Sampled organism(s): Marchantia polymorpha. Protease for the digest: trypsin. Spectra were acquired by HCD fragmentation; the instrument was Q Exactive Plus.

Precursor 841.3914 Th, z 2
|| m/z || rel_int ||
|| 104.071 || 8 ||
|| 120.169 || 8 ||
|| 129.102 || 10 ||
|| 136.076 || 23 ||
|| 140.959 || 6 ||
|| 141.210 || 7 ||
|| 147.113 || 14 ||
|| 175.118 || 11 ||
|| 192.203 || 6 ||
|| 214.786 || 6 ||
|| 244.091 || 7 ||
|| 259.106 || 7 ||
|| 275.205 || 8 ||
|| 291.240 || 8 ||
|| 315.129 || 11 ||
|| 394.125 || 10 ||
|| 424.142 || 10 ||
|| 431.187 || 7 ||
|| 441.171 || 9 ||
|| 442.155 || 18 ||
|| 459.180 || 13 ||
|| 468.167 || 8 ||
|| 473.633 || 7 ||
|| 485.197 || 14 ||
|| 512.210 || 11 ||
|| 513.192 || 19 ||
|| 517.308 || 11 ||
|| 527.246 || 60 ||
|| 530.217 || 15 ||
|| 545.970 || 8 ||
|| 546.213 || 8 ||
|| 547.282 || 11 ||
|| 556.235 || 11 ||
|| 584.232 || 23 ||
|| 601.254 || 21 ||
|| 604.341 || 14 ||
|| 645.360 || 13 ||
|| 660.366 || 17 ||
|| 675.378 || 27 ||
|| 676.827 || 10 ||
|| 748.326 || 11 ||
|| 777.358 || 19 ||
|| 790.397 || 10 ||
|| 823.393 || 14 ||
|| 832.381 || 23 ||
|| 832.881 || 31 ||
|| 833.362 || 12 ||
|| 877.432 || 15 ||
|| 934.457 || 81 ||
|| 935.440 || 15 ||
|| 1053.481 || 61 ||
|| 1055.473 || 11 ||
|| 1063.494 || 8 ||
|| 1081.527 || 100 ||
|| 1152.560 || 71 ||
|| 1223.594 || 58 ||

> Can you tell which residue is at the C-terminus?
It is lysine (K).

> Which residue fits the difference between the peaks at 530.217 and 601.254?
A difference of 71.037 is observed; it matches alanine (A), residue mass 71.037.

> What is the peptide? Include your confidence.
AGSNEAAFGSDASNQKK
Match confidence: 99%

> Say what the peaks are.
1081.527 y10, 934.457 y9, 1152.560 y11, 1223.594 y12, 832.881 precursor-17(2+), 675.378 y6, 832.381 precursor-18(2+), 584.232 b7-17, 601.254 b7, 777.358 y15(2+), 513.192 b6-17, 442.155 b5-17, 877.432 y8, 530.217 b6, 147.113 y1, 604.341 y5, 459.180 b5, 512.210 b6-18, 315.129 internal-NEA, 748.326 b8, 517.308 y4, 129.102 y1-18, 790.397 y7, 676.827 y13(2+), 441.171 b5-18, 275.205 y2, 244.091 internal-NE, 431.187 a5

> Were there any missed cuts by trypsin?
1 altogether: after K16.

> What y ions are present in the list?
y1, y2, y4, y5, y6, y7, y8, y9, y10, y11, y12, y13 and y15.

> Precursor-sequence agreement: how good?
Theoretical m/z 841.3924; mass error -1.2 ppm.

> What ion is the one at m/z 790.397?
m/z 790.397 corresponds to y7, i.e. the last 7 residues (DASNQKK), charge 1+.